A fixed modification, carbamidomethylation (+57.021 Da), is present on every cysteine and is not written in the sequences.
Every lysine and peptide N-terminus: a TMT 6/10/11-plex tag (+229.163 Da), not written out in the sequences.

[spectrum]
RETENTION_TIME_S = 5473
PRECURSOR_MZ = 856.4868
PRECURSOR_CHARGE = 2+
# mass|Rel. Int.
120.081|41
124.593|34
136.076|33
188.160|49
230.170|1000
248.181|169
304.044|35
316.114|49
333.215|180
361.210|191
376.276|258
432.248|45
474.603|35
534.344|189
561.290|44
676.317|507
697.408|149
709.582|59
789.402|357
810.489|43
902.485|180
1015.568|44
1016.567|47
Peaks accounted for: 376.276 [y1+ +K] | 534.344 [y3+ +GT] | 697.408 [y4+ +Y] | 810.489 [y5+ +L] | 361.210 [b1+ +M] | 432.248 [b2+ +A] | 561.290 [b3+ +E] | 676.317 [b4+ +D] | 789.402 [b5+ +L] | 902.485 [b6+ +I] | 1015.568 [b7+ +L] | 333.215 [a1+] | 316.114 [int AED] | 136.076 [imm Y] | 230.170 [cleaved tag] | 1016.567 [b7+ isotope]
Proposed peptide: MAEDLILYGTK (firm)
Mods: only the fixed ones
Calculated monoisotopic mass: 1710.9632 Da
Precursor mass error: -2.4 ppm
Explained intensity: 89%
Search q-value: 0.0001
Protein's organism: Mus musculus
Neutral mass: 1710.959 Da

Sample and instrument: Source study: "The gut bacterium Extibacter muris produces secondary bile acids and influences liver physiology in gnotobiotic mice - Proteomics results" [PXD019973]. The sample comes from Mus musculus. Protease for the digest: trypsin. These spectra were measured on Q Exactive HF.